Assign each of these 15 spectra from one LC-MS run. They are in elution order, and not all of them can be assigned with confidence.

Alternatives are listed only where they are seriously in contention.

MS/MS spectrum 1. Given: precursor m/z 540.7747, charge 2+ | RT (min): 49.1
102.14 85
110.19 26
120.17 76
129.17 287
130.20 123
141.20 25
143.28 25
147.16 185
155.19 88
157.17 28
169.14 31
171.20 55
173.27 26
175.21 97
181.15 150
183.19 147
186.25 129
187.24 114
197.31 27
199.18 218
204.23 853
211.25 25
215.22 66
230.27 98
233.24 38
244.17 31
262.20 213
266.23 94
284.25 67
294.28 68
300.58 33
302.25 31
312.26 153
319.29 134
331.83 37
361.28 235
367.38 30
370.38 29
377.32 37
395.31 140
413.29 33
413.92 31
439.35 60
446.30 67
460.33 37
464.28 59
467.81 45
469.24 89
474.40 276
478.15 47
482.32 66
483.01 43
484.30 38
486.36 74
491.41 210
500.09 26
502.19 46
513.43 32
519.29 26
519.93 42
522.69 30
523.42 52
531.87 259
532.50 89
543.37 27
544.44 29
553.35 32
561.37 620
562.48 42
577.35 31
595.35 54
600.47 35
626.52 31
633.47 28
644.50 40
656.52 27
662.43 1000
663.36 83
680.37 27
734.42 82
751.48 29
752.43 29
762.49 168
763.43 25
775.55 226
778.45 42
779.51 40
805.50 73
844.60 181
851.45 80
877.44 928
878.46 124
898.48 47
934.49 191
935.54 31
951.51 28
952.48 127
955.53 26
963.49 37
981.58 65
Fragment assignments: 147.16: y1; 204.23: y2; 319.29: y3; 595.35: y5; 751.48: y6; 898.48: y7; 955.53: y8; 183.19: b2; 486.36: b4; 633.47: b5; 762.49: b6; 877.44: b7; 934.49: b8; 129.17: y1-H2O; 186.25: y2-H2O; 577.35: y5-H2O; 312.26: b3-H2O; 155.19: a2; 469.24: b4-NH3 or y8-H2O^2+; 734.42: y6-NH3 or a6; 531.87: precursor-H2O^2+; 120.17: imm(F); 763.43: b6 isotope; 878.46: b7 isotope; 935.54: b8 isotope
Best candidate: [Delta:H(2)C(2)]-VGFRFEDGK (prob. 80%)

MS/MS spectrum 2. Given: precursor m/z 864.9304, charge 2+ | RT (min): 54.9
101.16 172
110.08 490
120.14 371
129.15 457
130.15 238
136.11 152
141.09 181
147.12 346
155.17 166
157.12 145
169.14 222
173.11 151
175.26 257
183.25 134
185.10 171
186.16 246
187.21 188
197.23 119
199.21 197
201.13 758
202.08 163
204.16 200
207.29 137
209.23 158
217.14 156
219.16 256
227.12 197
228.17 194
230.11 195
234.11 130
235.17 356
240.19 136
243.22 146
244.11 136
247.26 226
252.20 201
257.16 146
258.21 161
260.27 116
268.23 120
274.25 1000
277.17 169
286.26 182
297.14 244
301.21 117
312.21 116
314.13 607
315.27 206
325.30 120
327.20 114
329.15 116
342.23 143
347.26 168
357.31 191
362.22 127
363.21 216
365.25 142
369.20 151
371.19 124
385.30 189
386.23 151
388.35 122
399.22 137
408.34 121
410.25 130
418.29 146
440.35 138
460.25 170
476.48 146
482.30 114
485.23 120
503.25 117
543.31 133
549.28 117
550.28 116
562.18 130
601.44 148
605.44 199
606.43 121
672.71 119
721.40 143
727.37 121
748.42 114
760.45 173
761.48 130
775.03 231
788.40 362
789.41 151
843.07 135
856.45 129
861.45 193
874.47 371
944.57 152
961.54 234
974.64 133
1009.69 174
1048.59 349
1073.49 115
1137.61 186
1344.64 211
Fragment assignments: 175.26: y1; 274.25: y2; 460.25: y4; 874.47: y7; 961.54: y8; 1048.59: y9; 1344.64: y12; 201.13: b2; 314.13: b3; 385.30: b4; 482.30: b5; 157.12: y1-H2O; 257.16: y2-NH3; 760.45: y6-NH3; 173.11: a2; 286.26: a3; 357.31: a4
Best candidate: AELAPAQSSPW[Dioxidation]VADVR (prob. 85%)
Order not shown by the fragments: A1-E2, A6-Q7, P10-V12, A13-D14

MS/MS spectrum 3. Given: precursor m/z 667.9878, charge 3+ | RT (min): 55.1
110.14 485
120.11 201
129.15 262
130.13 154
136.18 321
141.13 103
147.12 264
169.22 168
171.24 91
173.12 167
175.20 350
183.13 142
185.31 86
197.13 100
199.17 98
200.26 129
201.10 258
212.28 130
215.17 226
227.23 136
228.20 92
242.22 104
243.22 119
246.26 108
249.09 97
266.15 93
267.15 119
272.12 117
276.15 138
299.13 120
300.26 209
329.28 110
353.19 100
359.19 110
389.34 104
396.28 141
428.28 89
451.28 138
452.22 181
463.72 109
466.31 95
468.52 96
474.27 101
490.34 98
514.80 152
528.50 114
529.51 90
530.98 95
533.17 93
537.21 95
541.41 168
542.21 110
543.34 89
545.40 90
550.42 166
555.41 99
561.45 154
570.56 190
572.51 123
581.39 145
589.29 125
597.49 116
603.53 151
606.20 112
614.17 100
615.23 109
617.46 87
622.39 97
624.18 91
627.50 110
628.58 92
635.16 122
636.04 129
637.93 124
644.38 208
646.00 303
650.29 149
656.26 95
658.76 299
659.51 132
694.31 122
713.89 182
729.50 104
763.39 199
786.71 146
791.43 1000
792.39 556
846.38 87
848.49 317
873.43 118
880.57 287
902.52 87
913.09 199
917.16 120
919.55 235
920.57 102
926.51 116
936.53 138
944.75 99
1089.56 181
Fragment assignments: 175.20: y1; 452.22: y3; 581.39: y4; 791.43: y6; 919.55: y7; 572.51: y9^2+; 786.71: y13^2+; 917.16: y15^2+; 169.22: b2; 902.52: y7-NH3; 266.15: b3-NH3; 615.23: b6-NH3; 141.13: a2; 110.14: imm(H); 136.18: imm(Y); 792.39: y6 isotope; 920.57: y7 isotope
Best candidate: APNM[Oxidation]DSIISHQPLEYNR at M+1 (prob. 99%)
Order not shown by the fragments: A1-P2, N3-M4, D5-I8, S9-H10, P12-L13, Y15-N16

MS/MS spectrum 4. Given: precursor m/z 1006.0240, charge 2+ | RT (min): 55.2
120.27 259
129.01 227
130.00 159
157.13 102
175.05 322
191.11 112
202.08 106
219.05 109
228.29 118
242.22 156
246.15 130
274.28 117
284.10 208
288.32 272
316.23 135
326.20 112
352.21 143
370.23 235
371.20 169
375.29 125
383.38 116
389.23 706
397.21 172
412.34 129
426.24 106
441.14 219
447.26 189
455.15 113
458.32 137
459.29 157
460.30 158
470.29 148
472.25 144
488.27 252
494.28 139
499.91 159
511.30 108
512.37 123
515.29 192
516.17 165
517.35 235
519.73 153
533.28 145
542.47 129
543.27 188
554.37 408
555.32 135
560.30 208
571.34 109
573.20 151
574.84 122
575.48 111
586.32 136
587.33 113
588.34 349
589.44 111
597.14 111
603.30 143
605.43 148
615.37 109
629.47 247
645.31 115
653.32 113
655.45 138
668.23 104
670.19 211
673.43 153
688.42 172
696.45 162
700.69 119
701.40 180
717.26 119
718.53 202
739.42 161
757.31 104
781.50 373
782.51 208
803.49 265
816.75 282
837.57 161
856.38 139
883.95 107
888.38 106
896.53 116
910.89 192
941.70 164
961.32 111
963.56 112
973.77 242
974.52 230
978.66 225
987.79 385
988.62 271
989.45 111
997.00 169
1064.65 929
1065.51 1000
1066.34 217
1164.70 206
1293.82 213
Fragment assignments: 175.05: y1; 288.32: y2; 554.37: y4; 653.32: y5; 781.50: y6; 896.53: y7; 1064.65: y9; 219.05: b2; 605.43: b7; 718.53: b8; 157.13: y1-H2O; 316.23: b3-NH3; 459.29: b5-H2O; 460.30: b5-NH3; 517.35: b6-NH3; 588.34: b7-NH3; 701.40: b8-NH3; 191.11: a2; 555.32: y4 isotope; 589.44: b7-NH3 isotope; 782.51: y6 isotope
Best candidate: FANGSGAIEVPADKVHELR at M+1 (prob. 99%)
Order not shown by the fragments: F1-A2, N3-A7, E9-V10, P11-A12, H16-E17

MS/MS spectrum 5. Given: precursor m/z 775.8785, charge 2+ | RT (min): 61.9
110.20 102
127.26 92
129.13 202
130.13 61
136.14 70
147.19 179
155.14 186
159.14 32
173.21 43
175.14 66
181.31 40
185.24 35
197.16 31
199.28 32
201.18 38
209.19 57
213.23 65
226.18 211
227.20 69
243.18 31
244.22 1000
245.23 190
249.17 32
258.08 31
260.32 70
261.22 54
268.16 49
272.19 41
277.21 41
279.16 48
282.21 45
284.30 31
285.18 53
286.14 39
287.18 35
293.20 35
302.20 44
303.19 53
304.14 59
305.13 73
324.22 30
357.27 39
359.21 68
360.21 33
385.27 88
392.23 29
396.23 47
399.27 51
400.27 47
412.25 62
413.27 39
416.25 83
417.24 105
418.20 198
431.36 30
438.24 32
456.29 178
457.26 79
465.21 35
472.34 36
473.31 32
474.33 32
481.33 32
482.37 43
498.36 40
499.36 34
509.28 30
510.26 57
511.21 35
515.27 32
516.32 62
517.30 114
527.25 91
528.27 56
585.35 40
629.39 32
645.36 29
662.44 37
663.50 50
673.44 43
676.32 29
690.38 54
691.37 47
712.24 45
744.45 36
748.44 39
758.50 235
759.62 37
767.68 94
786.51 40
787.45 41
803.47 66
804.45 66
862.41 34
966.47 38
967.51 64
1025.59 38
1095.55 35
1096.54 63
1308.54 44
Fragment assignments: 147.19: y1; 244.22: y2; 359.21: y3; 456.29: y4; 585.35: y5; 748.44: y6; 155.14: b1; 226.18: b2; 412.25: b3; 527.25: b4; 690.38: b5; 803.47: b6; 966.47: b7; 1095.55: b8; 129.13: y1-H2O; 438.24: y4-H2O; 209.19: b2-NH3; 509.28: b4-H2O; 510.26: b4-NH3; 786.51: b6-NH3; 127.26: a1; 662.44: a5; 767.68: precursor-NH3^2+; 136.14: imm(Y); 159.14: imm(W)
Best candidate: [Delta:H(2)C(2)]-KAWDYLYEPDPK (prob. 60%)

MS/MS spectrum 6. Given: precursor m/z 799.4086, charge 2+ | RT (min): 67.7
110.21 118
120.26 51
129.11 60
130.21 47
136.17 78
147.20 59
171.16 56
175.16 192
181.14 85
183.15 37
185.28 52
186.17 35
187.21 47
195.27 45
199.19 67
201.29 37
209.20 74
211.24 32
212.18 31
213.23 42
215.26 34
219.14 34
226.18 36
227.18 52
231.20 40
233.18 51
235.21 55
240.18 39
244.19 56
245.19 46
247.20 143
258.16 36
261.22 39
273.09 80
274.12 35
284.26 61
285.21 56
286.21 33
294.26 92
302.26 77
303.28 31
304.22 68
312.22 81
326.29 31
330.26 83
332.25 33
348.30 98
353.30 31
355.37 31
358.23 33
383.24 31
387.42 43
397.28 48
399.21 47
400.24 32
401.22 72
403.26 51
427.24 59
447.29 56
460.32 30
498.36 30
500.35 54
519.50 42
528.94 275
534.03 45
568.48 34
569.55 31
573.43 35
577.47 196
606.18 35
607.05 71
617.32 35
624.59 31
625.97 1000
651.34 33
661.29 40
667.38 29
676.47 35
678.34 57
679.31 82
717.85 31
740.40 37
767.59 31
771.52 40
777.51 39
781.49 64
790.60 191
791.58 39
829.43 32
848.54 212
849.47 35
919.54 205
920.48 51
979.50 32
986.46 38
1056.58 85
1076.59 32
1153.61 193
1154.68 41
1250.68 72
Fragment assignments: 175.16: y1; 403.26: y3; 460.32: y4; 678.34: y6; 848.54: y8; 919.54: y9; 1056.58: y10; 528.94: y10^2+; 1153.61: y11; 577.47: y11^2+; 1250.68: y12; 625.97: y12^2+; 247.20: b2; 348.30: b3; 679.31: b6; 273.09: y2-NH3; 330.26: b3-H2O; 427.24: b4-H2O; 219.14: a2; 651.34: a6; 790.60: precursor-H2O^2+; 110.21: imm(H); 136.17: imm(Y); 849.47: y8 isotope; 1154.68: y11 isotope
Best candidate: [Delta:H(2)C(2)]-YGTPPHAGLAFGLDR (prob. 80%)

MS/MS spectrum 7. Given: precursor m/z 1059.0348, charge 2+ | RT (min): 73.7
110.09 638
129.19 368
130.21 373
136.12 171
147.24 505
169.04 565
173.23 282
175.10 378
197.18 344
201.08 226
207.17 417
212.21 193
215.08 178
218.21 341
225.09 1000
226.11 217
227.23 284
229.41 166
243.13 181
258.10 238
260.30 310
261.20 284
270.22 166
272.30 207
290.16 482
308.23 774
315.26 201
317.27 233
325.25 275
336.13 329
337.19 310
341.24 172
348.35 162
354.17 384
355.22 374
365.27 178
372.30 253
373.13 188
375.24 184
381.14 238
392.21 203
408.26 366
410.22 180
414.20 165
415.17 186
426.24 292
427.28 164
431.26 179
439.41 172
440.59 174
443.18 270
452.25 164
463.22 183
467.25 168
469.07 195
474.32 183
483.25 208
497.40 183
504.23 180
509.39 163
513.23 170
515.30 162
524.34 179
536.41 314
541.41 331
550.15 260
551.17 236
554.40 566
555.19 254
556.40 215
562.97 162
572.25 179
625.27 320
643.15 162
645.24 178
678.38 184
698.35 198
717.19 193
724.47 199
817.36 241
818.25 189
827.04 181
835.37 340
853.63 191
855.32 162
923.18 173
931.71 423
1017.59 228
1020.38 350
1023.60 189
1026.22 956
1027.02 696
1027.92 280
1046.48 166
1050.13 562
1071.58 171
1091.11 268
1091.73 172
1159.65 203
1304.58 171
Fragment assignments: 147.24: y1; 392.21: y3; 463.22: y4; 550.15: y5; 835.37: y8; 1020.38: y10; 1304.58: y14; 201.08: b2; 272.30: b3; 515.30: b6; 572.25: b7; 643.15: b8; 129.19: y1-H2O; 243.13: y2-H2O; 375.24: y3-NH3; 817.36: y8-H2O; 426.24: b5-H2O; 497.40: b6-H2O; 554.40: b7-H2O; 625.27: b8-H2O; 724.47: b9-H2O; 173.23: a2; 1050.13: precursor-H2O^2+
Best candidate: SLATAAGAVAGGVAGQGVQ[Deamidated]SAMNK (prob. 55%); or SLATAAGAVAGGVAGQ[Deamidated]GVQSAMNK (prob. 30%)
Localization is not certain.

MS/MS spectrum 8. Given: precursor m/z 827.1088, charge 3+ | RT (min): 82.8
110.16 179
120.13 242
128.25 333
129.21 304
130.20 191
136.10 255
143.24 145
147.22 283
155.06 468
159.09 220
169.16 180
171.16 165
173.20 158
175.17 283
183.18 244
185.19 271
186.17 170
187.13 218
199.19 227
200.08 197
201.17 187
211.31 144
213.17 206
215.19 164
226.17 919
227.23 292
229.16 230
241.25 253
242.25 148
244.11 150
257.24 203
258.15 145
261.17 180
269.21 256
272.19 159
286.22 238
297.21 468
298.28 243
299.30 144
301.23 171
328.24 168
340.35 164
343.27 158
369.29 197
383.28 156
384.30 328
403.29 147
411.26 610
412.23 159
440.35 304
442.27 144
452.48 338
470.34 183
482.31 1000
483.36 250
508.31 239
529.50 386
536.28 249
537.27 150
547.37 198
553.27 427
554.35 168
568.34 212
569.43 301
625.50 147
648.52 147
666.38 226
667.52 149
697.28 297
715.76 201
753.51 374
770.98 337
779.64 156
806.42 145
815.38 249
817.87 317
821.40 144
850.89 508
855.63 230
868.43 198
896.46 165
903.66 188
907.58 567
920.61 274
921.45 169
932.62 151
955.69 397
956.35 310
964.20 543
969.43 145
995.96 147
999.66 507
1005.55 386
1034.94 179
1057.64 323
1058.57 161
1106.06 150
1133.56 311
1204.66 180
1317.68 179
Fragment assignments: 175.17: y1; 440.35: y3; 753.51: y6; 868.43: y7; 1005.55: y8; 1133.56: y9; 1204.66: y10; 1317.68: y11; 815.38: y14^2+; 850.89: y15^2+; 907.58: y16^2+; 999.66: y18^2+; 155.06: b2; 226.17: b3; 297.21: b4; 411.26: b5; 482.31: b6; 666.38: b8; 286.22: y2-NH3; 269.21: a4; 383.28: a5; 536.28: b7-NH3 or y4-NH3; 553.27: b7 or y4; 806.42: b17^2+ or y14-H2O^2+; 964.20: y17^2+ or b20^2+; 821.40: precursor-H2O^3+; 110.16: imm(H); 412.23: b5 isotope; 483.36: b6 isotope
Best candidate: [Delta:H(2)C(2)]-AGAANAALLAAQILAQHDAELHQR (prob. 90%)
Order not shown by the fragments: A1-G2, A7-L8, A11-I13, A19-L21, H22-Q23

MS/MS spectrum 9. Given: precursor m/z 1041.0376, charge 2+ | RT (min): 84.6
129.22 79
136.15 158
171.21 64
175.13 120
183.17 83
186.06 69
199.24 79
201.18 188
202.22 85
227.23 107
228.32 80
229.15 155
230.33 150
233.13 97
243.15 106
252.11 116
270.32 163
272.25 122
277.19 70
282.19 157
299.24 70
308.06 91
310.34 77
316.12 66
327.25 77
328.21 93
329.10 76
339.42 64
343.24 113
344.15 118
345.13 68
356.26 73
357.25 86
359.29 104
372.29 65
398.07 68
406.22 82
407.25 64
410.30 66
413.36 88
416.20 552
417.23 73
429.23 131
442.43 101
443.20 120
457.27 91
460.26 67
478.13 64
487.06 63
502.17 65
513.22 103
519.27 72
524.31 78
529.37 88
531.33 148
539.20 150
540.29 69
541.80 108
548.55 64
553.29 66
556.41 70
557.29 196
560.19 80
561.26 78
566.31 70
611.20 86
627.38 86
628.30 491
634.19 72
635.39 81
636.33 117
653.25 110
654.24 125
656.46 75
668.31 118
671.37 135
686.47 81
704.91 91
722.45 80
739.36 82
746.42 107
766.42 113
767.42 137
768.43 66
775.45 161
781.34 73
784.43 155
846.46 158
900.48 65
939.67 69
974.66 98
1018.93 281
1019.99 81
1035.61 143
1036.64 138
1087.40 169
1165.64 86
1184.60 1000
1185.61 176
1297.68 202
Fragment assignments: 175.13: y1; 272.25: y2; 359.29: y3; 416.20: y4; 531.33: y5; 628.30: y6; 775.45: y7; 846.46: y8; 1184.60: y11; 1297.68: y12; 229.15: b2; 328.21: b3; 557.29: b5; 671.37: b6; 784.43: b7; 513.22: y5-H2O; 310.34: b3-H2O; 539.20: b5-H2O; 653.25: b6-H2O; 654.24: b6-NH3; 766.42: b7-H2O; 767.42: b7-NH3; 201.18: a2; 529.37: a5; 417.23: y4 isotope; 768.43: b7-NH3 isotope; 1185.61: y11 isotope
Best candidate: EVVNDNILPLQAFPN[Deamidated]GSPR (prob. 98%)
Order not shown by the fragments: E1-V2, N4-D5, P9-Q11

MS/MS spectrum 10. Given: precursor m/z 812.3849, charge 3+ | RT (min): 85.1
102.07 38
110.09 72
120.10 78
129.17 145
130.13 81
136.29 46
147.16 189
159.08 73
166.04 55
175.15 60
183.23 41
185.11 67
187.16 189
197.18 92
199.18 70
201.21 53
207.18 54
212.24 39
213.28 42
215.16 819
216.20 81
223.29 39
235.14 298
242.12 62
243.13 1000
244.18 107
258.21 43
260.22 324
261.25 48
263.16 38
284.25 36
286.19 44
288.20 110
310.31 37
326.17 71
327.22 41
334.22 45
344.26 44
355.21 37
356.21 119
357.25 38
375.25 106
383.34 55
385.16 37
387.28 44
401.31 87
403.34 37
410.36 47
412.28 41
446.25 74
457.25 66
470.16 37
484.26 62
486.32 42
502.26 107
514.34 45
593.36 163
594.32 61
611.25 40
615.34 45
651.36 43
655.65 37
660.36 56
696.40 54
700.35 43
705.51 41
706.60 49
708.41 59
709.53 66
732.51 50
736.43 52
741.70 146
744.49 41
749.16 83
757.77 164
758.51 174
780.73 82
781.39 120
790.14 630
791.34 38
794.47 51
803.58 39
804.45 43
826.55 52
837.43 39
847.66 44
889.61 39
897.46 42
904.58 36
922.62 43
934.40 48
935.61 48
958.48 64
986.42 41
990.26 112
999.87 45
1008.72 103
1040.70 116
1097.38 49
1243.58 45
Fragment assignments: 147.16: y1; 260.22: y2; 375.25: y3; 446.25: y4; 593.36: y5; 708.41: y6; 1243.58: y10; 741.70: y12^2+; 790.14: y13^2+; 990.26: y17^2+; 1040.70: y18^2+; 243.13: b2; 356.21: b3; 457.25: b4; 514.34: b5; 129.17: y1-H2O; 837.43: y7-H2O; 215.16: a2; 110.09: imm(H); 120.10: imm(F); 594.32: y5 isotope
Best candidate: LEITGEVDPHTGW[Dioxidation]IM[Oxidation]DFADLK (prob. 85%)
Order not shown by the fragments: L1-E2, E6-D8, H10-T11, G12-M15

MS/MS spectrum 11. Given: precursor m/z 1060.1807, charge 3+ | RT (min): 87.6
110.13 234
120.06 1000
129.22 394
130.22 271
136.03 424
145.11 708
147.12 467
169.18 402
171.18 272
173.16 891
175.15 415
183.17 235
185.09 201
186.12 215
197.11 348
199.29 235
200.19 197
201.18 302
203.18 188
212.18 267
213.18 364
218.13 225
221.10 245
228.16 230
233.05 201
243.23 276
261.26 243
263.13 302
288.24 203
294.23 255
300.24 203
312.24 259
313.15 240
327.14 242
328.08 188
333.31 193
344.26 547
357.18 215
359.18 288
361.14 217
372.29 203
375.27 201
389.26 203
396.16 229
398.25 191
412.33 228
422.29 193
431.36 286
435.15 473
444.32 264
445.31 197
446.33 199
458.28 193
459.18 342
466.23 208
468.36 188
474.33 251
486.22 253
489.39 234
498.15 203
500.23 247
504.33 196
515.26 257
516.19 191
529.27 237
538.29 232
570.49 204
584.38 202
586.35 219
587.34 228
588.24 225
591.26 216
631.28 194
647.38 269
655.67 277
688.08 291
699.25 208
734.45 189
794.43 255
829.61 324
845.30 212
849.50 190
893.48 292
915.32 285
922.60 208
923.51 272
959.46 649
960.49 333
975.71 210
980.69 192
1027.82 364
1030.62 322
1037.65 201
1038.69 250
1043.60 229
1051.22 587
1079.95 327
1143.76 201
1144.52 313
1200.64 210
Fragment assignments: 147.12: y1; 294.23: y2; 431.36: y3; 647.38: y5; 734.45: y6; 959.46: y9; 980.69: y17^2+; 1079.95: y19^2+; 1144.52: y20^2+; 173.16: b2; 435.15: b4; 631.28: b6; 129.22: y1-H2O; 500.23: y4-H2O; 145.11: a2; 1200.64: y21^2+ or b11-H2O; 110.13: imm(H); 120.06: imm(F); 136.03: imm(Y); 960.49: y9 isotope
Best candidate: TAFDPVFLEVVDESYRHNVPAGSESHFK at M+1 (prob. 90%); or TAFDPVFLEVVDESYRHN[Deamidated]VPAGSESHFK (prob. 10%)
Either deamidation, or the instrument picked a heavier isotope.
Order not shown by the fragments: T1-A2, F3-D4, P5-V6, F7-L8, D12-V19, P20-G22, E24-S25

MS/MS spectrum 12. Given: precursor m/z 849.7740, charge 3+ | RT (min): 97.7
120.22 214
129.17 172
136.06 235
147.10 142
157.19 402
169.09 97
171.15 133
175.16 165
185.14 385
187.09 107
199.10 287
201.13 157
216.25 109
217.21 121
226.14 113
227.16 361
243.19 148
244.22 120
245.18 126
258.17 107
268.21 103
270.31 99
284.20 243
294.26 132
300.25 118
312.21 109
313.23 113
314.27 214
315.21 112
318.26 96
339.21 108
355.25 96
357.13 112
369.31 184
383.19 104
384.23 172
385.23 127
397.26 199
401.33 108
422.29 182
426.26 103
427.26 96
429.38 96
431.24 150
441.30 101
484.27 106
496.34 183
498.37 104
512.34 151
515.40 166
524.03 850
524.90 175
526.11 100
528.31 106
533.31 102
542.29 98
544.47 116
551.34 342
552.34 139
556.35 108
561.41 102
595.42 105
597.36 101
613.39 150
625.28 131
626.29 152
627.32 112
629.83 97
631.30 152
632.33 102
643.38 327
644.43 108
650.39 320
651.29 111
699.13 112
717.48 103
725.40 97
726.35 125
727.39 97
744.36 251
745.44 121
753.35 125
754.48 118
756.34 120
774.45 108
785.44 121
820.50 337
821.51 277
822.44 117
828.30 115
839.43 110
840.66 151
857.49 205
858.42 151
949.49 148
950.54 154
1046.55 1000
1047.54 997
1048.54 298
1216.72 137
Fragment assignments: 147.10: y1; 294.26: y2; 422.29: y3; 551.34: y4; 650.39: y5; 820.50: y7; 949.49: y8; 1046.55: y9; 524.03: y9^2+; 1216.72: y11; 185.14: b2; 314.27: b3; 401.33: b4; 631.30: b6; 744.36: b7; 857.49: b8; 629.83: b12^2+; 129.17: y1-H2O; 533.31: y4-H2O; 383.19: b4-H2O; 484.27: b5-H2O; 726.35: b7-H2O; 157.19: a2; 120.22: imm(F); 552.34: y4 isotope; 651.29: y5 isotope
Best candidate: ALESTELLAENSAGLPEGIVEQFK at M+2 (prob. 99%)
Order not shown by the fragments: A1-L2, T5-E6, A9-S12, G14-L15, G18-I19

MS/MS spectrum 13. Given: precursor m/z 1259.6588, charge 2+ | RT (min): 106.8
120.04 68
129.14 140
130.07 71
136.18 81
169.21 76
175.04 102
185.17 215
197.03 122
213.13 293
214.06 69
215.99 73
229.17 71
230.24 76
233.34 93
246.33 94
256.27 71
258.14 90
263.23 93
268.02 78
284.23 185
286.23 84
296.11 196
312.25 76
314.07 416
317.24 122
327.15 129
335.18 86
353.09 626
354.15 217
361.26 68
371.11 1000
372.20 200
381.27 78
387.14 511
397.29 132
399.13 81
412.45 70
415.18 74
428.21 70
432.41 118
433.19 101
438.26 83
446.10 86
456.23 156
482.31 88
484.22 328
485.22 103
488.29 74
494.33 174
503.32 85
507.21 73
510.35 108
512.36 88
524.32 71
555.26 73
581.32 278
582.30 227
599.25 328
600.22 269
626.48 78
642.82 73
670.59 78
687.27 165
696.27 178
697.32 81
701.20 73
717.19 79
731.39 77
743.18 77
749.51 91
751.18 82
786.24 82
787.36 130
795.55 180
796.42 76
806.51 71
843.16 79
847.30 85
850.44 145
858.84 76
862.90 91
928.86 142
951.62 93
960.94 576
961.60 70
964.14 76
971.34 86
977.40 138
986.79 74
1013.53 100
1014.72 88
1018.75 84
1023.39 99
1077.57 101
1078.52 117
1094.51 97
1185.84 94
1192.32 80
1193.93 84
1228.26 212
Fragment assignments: 317.24: y3; 503.32: y5; 850.44: y8; 1077.57: y10; 960.94: y18^2+; 213.13: b2; 314.07: b3; 371.11: b4; 484.22: b5; 599.25: b6; 696.27: b7; 129.14: y1-H2O; 229.17: y2-NH3; 415.18: y4-NH3; 296.11: b3-H2O; 353.09: b4-H2O; 581.32: b6-H2O; 977.40: b10-H2O; 185.17: a2; 456.23: a5; 120.04: imm(F); 354.15: b4-H2O isotope; 372.20: b4 isotope; 697.32: b7 isotope
Best candidate: [Delta:H(2)C(2)]-DATGIDPVSLIAFDKVVM[Oxidation]TADAVK (prob. 90%)
Order not shown by the fragments: D1-A2, V8-D14, K15-V16, V17-T19, A20-D21, A22-K24

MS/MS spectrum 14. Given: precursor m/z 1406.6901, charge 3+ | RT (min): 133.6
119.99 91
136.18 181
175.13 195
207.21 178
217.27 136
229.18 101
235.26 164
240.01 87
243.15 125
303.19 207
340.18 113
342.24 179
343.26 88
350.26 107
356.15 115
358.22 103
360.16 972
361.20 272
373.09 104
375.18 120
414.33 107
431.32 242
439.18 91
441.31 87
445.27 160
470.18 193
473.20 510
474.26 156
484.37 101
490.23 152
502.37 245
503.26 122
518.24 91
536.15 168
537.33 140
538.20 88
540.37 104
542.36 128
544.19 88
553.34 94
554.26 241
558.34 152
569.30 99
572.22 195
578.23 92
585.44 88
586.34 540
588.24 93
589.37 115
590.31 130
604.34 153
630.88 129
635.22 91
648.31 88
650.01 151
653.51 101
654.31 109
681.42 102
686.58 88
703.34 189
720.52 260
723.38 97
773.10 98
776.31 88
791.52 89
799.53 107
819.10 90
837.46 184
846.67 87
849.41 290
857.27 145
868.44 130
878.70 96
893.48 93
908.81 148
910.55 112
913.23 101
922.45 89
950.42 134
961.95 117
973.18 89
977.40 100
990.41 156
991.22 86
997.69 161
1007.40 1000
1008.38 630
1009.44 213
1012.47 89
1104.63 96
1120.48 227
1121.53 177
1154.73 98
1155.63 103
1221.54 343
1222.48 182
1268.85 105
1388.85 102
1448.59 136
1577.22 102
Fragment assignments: 175.13: y1; 303.19: y2; 431.32: y3; 502.37: y4; 720.52: y5; 849.41: y6; 950.42: y7; 1007.40: y8; 1120.48: y9; 1221.54: y10; 1448.59: y12; 235.26: b2; 350.26: b3; 536.15: b5; 977.40: b9; 773.10: b14^2+; 922.45: b17^2+; 484.37: y4-H2O; 703.34: y5-NH3; 990.41: y8-NH3; 518.24: b5-H2O; 207.21: a2; 119.99: imm(F); 136.18: imm(Y); 991.22: y8-NH3 isotope; 1008.38: y8 isotope; 1121.53: y9 isotope; 1222.48: y10 isotope
Best candidate: YADADLNDVTLHSEVSLPFDLLVNQNLTLGTEW[Dioxidation]AQQR (prob. 90%)
Order not shown by the fragments: Y1-A2, A4-D5, L6-V9, T10-E14, V15-L17, P18-Q25, N26-L27

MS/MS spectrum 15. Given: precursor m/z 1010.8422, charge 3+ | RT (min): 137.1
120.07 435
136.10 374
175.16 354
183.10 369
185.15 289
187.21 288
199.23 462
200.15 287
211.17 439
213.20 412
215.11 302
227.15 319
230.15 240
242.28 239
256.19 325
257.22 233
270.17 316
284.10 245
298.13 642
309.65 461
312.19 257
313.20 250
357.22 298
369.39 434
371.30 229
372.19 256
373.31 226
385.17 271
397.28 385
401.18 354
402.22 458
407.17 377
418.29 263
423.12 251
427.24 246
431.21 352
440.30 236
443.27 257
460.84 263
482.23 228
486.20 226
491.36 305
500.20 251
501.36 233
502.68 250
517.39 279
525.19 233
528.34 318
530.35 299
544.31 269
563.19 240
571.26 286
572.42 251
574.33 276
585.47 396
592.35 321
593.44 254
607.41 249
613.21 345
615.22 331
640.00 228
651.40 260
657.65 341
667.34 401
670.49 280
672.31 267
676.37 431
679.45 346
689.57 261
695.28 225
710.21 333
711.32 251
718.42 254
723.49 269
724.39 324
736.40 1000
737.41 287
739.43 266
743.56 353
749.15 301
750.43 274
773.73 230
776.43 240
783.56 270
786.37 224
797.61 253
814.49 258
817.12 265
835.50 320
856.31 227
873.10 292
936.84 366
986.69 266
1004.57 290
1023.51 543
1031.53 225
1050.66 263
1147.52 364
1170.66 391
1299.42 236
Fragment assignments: 175.16: y1; 491.36: y4; 592.35: y5; 679.45: y6; 736.40: y7; 835.50: y8; 1023.51: y10; 1170.66: y11; 676.37: b6; 718.42: y7-H2O; 284.10: b3-NH3; 1031.53: b10-NH3; 814.49: b16-H2O^2+; 574.33: b11^2+ or y5-H2O; 1147.52: b22^2+ or b11; 136.10: imm(Y); 737.41: y7 isotope
Best candidate: DKGYLVSGDLVIVTQGDVM[Oxidation]STVGSTNTTR at M+1 (prob. 90%)
Order not shown by the fragments: D1-V6, S7-V18, S20-T21, N26-T28

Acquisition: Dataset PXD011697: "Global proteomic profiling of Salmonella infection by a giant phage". Conditions of this sample: organism: Salmonella enterica serovar Typhimurium; material: cells; medium: M9CA medium with glucose. Proteolysis was carried out with trypsin. For these measurements the instrument was Orbitrap Fusion Lumos. Low-resolution MS/MS; allow 0.5 m/z on fragment masses.